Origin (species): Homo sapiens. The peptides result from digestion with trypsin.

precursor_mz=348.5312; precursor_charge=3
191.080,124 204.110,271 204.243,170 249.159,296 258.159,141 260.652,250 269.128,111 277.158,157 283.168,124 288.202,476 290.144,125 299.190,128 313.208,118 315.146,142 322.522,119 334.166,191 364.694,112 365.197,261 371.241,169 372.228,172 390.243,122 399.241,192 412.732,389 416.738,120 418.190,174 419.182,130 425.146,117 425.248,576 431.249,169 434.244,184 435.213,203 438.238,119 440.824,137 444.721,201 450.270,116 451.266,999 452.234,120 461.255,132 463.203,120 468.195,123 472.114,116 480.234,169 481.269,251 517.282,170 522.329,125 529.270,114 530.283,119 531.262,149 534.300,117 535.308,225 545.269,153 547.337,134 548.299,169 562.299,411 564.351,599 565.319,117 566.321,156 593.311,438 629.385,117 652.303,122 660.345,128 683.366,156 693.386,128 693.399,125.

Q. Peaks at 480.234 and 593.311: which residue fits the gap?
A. Delta = 113.077; match: leucine or isoleucine (L/I) (residue mass 113.084).

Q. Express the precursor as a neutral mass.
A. 1042.572 Da. Working: subtract the proton mass 1.00728 from the m/z, then multiply by 3.

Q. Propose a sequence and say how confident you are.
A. [Carbamidomethyl]-HRELYLR
Match probability: 0.85
Other contenders: anything else [0.15]

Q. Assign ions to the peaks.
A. 288.202: y2, 334.166: b2-NH3, 416.738: y6-NH3++, 425.248: y6++, 434.244: y3-NH3, 451.266: y3, 452.234: a3, 463.203: b3-NH3, 480.234: b3, 562.299: int. RELY, 564.351: y4, 565.319: a4, 593.311: b4, 693.399: y5